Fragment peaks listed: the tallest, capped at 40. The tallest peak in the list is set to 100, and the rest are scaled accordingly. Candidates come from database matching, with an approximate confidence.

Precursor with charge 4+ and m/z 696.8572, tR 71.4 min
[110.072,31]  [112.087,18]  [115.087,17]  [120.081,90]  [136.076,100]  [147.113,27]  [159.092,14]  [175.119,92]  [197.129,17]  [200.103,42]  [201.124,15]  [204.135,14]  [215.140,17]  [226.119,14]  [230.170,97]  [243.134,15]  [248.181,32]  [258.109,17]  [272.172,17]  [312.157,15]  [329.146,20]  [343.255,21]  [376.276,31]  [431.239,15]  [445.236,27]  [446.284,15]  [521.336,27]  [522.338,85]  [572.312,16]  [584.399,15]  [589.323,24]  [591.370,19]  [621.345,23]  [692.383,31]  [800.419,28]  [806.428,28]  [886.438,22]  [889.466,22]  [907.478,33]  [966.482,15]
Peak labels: 112.09 (R-NH3 immonium); 136.08 (Y immonium); 175.12 (y1+); 200.10 (b2+); 272.17 (y2+); 329.15 (b3+); 886.44 (y9+)
Call: AQEIAQENRLPC(+57.02)IYLVDSGGANLPR
Match confidence: 0.60
Neutral mass: 2783.400 Da

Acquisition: Taxon: Drosophila melanogaster. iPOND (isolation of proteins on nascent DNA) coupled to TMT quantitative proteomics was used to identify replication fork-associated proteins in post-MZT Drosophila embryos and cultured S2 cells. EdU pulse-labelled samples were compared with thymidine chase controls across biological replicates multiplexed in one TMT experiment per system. The sample: extract: iPOND streptavidin pull-down of EdU-labelled nascent chromatin; multiplexed conditions: EdU pulse and thymidine chase replicates. The protein sample was treated with trypsin for digestion. How were the ions fragmented? By HCD.